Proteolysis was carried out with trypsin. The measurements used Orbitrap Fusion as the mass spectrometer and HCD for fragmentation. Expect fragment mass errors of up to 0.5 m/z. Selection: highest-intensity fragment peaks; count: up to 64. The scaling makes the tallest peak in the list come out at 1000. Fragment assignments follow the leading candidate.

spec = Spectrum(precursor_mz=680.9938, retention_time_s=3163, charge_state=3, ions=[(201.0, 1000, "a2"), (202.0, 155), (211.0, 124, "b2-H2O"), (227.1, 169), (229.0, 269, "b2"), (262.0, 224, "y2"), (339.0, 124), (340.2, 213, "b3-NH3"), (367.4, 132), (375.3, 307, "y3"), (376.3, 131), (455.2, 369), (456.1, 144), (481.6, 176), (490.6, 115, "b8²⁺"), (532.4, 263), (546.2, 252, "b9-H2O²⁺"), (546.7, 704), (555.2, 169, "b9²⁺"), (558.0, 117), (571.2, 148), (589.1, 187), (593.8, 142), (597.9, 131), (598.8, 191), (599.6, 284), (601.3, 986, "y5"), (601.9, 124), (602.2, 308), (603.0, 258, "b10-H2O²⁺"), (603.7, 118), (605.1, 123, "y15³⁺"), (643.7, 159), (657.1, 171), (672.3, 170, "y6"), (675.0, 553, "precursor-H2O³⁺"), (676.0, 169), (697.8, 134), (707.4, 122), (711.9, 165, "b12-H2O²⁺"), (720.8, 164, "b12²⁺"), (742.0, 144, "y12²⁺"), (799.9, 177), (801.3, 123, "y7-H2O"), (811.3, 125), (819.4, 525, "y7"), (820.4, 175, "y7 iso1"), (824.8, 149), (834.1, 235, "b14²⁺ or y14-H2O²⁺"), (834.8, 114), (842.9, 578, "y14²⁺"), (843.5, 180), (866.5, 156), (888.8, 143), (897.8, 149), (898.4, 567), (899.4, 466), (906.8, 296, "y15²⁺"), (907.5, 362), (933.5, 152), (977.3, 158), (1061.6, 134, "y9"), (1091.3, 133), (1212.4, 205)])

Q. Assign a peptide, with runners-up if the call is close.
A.
#1 EVQSDHFHEIFAPELDK (prob. 0.99)

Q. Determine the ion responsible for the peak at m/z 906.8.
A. The ion at m/z 906.8 is y15²⁺, corresponding to the last 15 residues (QSDHFHEIFAPELDK), charge 2+.

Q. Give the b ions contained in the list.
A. b2, b8, b9 and b12.

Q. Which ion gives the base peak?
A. The peak at m/z 201.0 is the ion a2, which here means the first 2 residues (EV), charge 1+, minus CO.